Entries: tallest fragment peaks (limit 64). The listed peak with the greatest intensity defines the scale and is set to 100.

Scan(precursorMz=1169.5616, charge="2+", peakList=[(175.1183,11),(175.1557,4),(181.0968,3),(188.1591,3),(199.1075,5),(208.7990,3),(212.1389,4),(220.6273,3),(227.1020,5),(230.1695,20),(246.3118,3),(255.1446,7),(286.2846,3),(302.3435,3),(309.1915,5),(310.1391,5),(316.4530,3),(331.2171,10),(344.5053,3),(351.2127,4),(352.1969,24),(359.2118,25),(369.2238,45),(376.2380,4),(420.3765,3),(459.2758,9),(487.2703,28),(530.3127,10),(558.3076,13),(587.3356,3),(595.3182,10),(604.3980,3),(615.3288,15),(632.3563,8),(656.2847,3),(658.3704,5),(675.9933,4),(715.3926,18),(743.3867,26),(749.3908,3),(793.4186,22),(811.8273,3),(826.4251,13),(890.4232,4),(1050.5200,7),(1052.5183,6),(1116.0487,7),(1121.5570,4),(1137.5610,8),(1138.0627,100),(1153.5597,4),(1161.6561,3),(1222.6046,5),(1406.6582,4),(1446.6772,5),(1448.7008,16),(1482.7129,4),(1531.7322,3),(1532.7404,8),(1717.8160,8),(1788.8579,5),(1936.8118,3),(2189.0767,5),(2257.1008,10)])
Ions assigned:
y1 +R	175.1183
y3 +PP	369.2238
y5 +PE	595.3182
y7 +PT	793.4186
y10 +AGE	1050.5200
y11 +A	1121.5570
y12 +T	1222.6046
y14 +PE	1448.7008
b1 +(tmt)-E	359.2118
b2 +Q	487.2703
b3 +A	558.3076
b4 +G	615.3288
b5 +Q	743.3867
b6 +M(ox)	890.4232
y2-17	255.1446
y3-18	351.2127
y3-17	352.1969
y15-64	1531.7322
b6-64	826.4251
b8-64	1052.5183
b9-64	1153.5597
a1	331.2171
a2	459.2758
a3	530.3127
a4	587.3356
a5	715.3926
precursor-64^2	1137.5610
PT-18 internal	181.0968
PT internal	199.1075
PE internal	227.1020
tag ion	230.1695
Proposed peptide: (tmt)-EQAGQM(ox)PETAAGEPTPEPPR
ID confidence: confident, 99%
Alternatives: none
Modifications: a TMT 6/10/11-plex tag on the N-terminus and oxidation on M6
Elemental formula: C95[13C]4H157N26[15N]O36S
Theoretical neutral mass: 2337.1110 Da
Mass error: -1.0 ppm
Intensity explained: 62%
From protein: Eukaryotic translation initiation factor 4 gamma 3 (Eif4g3, Q80XI3)
Location: 245-264
Protein's organism: Mus musculus
Order not fixed by the main ion series: P7-E8, A11-E13, P14-T15, P16-E17

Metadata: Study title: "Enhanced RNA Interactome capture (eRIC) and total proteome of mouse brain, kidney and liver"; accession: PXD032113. Sample species: Mus musculus. The protease used was trypsin. Instrument used: Orbitrap Fusion Lumos.